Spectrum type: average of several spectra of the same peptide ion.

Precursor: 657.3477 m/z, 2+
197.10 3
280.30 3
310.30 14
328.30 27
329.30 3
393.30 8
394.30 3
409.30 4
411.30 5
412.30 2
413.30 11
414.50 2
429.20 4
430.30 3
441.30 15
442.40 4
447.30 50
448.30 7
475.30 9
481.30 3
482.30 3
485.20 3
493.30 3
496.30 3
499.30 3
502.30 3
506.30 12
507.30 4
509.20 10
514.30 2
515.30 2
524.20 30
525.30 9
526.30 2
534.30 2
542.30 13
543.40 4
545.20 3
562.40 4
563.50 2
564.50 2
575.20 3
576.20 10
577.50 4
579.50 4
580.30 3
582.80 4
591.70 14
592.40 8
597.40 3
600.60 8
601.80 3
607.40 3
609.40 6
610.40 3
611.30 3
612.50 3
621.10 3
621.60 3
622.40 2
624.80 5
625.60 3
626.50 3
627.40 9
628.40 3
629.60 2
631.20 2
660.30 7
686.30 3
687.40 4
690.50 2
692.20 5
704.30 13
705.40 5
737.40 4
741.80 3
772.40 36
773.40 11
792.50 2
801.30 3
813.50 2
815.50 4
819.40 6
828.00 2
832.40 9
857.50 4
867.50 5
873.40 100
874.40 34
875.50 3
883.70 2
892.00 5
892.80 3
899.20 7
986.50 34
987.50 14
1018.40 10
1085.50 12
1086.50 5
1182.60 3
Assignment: MPVITLPDGSQR (0.95)
Mods: none
Monoisotopic mass: 1312.6809 Da
Matched intensity: 60%
From protein: Threonine--tRNA ligase (thrS, P0A8M3)
Location: 1-12
Protein's organism: Escherichia coli
Residues the ladder does not order: L6-P7, G9-R12
Ion assignments:
b(3)-H2O: 310.30
b(3): 328.30
a(4): 413.30
y(4)-H2O: 429.20
b(4): 441.30
b(4) 13C: 442.40
y(4): 447.30
y(4) 13C: 448.30
a(5): 514.30
b(5)-H2O: 524.20
b(5)-H2O 13C: 525.30
b(5): 542.30
y(5)-NH3: 545.20
y(5): 562.40
y(11)++: 591.70
a(6): 627.40
y(7): 772.40
y(7) 13C: 773.40
b(8): 867.50
y(8): 873.40
y(8) 13C: 874.40
y(9): 986.50
y(9) 13C: 987.50
y(10): 1085.50
y(10) 13C: 1086.50
y(11): 1182.60

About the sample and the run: The sample was sourced from Escherichia coli. Fragmentation: CID. The fragment scans are low resolution (about ±0.5 m/z).